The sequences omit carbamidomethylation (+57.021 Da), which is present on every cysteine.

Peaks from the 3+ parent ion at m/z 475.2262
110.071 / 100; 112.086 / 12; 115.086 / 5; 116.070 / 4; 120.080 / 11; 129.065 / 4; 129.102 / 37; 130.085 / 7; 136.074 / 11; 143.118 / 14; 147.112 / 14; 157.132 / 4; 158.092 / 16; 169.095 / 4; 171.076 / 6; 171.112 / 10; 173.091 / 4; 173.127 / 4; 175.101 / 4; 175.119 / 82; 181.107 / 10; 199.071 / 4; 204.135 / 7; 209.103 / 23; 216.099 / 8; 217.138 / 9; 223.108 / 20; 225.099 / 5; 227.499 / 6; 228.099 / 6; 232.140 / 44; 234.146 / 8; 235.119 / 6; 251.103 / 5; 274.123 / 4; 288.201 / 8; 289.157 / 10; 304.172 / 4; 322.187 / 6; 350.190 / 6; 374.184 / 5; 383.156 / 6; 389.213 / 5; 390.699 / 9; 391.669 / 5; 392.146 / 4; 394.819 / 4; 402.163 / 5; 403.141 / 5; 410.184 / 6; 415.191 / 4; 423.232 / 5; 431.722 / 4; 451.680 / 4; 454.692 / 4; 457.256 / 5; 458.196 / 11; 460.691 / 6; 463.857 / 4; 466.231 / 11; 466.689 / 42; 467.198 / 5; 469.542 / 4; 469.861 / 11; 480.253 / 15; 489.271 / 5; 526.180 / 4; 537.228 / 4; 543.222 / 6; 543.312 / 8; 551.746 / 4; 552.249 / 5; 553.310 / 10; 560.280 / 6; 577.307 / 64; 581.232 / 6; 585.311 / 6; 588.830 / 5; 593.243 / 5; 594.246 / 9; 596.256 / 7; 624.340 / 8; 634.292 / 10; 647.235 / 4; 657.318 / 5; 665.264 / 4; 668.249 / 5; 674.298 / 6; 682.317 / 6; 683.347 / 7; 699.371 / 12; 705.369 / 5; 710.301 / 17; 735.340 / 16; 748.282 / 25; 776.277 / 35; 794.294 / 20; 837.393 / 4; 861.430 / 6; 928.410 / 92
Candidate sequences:
  HAICNNHPGTFR | 99%
Modifications: only the fixed ones
Elemental formula: C60H90N22O17S
Calculated mass: 1422.6575 Da
Precursor error: -0.5 ppm
Explained intensity: 34%
Bond coverage: 9 of 11
Neutral mass: 1422.657 Da
Cleavage: one end was not made by the enzyme
Stretches of unproven order: H1-A2, C4-N5
Annotation:
110.07,imm(H)
112.09,imm(R-17)
120.08,imm(F)
158.09,y1-17
175.12,y1
181.11,a2
209.10,b2
289.16,y5^2
304.17,b3-18
322.19,b3
423.23,y3
469.54,precursor-17^3
480.25,y4
526.18,int CNNH
551.75,b10^2
552.25,b10^2 M+1
560.28,y5-17
577.31,y5
596.26,b5
710.30,b6

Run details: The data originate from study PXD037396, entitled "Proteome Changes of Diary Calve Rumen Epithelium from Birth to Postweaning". The sample was prepared from Bos taurus. Experimental condition: strain: Holstein; material: rumen epithelium. Proteolysis was carried out with trypsin. The peptide ions were fragmented by HCD; the mass spectrometer was Q Exactive HF.